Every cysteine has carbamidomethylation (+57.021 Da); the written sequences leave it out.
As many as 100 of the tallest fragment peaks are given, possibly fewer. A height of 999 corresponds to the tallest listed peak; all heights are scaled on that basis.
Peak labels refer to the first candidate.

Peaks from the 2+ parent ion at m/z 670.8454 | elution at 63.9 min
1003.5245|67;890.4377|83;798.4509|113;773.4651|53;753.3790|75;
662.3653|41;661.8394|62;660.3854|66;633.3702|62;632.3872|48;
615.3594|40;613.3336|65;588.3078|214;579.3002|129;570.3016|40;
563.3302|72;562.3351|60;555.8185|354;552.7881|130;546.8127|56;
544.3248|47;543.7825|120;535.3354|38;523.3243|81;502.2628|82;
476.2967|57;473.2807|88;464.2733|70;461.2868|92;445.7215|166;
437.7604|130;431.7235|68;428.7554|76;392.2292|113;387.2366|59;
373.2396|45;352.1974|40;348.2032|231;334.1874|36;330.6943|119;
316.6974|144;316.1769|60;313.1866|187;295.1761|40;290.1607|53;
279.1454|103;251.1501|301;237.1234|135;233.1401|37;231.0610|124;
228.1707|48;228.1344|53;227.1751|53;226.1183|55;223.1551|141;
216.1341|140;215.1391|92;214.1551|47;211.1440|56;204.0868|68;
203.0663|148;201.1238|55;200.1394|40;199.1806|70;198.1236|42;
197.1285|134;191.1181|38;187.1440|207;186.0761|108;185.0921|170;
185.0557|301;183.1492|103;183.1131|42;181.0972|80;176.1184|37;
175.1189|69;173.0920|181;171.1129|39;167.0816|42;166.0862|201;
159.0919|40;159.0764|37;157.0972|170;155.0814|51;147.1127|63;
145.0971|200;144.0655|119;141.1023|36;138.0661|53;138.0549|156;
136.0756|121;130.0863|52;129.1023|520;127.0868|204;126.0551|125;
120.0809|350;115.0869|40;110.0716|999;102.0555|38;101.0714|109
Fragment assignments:
- 166.09: y1+ +F
- 237.12: y2+ +A
- 798.45: y7+
- 555.82: y10++ +PSK
- 613.33: y11++ +D
- 231.06: b2+ +DD
- 753.38: b7+
- 890.44: b8+ +H
- 445.72: b8++
- 1003.52: b9+ +L
- 502.26: b9++
- 552.79: b10++ +T
- 570.30: y5-H2O+
- 546.81: y10-H2O++
- 543.78: b10-H2O++
- 579.30: b11-H2O++
- 203.07: a2+
- 661.84: p-H2O++
- 295.18: internal PSK-H2O
- 313.19: internal PSK
- 334.19: internal HLT-H2O
- 348.20: internal PIH
- 352.20: internal HLT
- 461.29: internal PIHL
- 476.30: internal KPIH
- 523.32: internal PSKPI
- 562.34: internal PIHLT
- 633.37: internal PIHLTA
- 660.39: internal PSKPIH
- 110.07: H immonium
- 120.08: F immonium
ID: DDPSKPIHLTAF (99%)
Elemental formula: C61H93N15O19
Intensity explained: 40%
Species: Brugia malayi
Precursor neutral mass: 1339.676 Da
Peptide ends: one end was not made by the enzyme
Order not fixed by the main ion series: P3-K5, P6-I7

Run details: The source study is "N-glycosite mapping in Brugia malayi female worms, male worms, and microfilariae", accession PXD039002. Organism(s): Brugia malayi. The protein sample was treated with trypsin for digestion. Instrument = Q Exactive; fragmentation = HCD.